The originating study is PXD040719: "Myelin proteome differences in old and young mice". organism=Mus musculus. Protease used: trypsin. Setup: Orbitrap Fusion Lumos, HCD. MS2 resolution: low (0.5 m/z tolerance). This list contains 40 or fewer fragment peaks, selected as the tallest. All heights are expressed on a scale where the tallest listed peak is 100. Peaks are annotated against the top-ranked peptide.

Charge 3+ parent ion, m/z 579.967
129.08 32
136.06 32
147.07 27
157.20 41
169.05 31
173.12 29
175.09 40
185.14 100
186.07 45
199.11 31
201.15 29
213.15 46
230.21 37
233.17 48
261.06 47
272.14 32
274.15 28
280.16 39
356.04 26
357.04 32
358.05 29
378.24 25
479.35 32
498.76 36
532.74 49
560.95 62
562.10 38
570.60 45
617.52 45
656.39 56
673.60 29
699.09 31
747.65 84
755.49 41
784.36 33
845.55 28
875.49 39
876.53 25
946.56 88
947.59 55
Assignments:
| m/z | ion |
|---|---|
| 175.09 | y1 +R |
| 656.39 | y5 |
| 755.49 | y6 +V |
| 378.24 | y6^2 |
| 673.60 | y11^2 |
| 280.16 | b3 +AAH |
| 157.20 | y1-H2O |
| 532.74 | y13^3 or b10-H2O^2 |
Interpretation: AAHIFNESLVCHQIR
Confidence: 90%
Mods: none | Molecular formula: C76H120N24O21S | Calculated mass: 1736.8781 Da | Intensity explained: 19% | Bonds covered: 5 of 14 | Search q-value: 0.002 | Species: Mus musculus | Neutral mass: 1736.879 Da | Order not shown by the fragments: A1-H3, F5-L9, C11-I14